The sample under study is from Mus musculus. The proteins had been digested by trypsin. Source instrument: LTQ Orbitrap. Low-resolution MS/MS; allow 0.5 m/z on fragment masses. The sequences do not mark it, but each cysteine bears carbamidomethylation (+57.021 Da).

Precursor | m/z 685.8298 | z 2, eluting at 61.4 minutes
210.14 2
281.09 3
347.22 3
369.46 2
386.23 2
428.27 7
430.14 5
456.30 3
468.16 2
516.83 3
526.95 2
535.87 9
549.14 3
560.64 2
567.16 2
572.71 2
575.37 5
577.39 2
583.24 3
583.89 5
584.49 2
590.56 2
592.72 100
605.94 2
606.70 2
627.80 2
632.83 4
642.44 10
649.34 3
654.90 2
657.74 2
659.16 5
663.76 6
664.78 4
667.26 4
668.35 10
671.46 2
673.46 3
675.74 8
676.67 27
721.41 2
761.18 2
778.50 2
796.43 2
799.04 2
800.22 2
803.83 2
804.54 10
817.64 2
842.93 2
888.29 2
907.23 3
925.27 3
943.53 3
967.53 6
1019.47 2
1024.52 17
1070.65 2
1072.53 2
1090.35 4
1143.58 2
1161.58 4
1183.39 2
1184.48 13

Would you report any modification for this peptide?
Affirmative: a heavy SILAC label on K12.

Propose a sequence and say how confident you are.
* SVCGYQTFFAGK[Label:13C(6)] | very strong

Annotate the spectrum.
210.14 [y2], 281.09 [y3], 428.27 [y4], 575.37 [y5], 804.54 [y7], 967.53 [y8], 1024.52 [y9], 1184.48 [y10], 592.72 [y10²⁺], 642.44 [y11²⁺], 347.22 [b3], 796.43 [b7], 943.53 [b8], 1090.35 [b9], 1161.58 [b10], 386.23 [b4-H2O], 549.14 [b5-H2O], 925.27 [b8-H2O], 1072.53 [b9-H2O], 1143.58 [b10-H2O]

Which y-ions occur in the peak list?
y2, y3, y4, y5, y7, y8, y9, y10 and y11.

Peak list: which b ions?
b3, b7, b8, b9 and b10.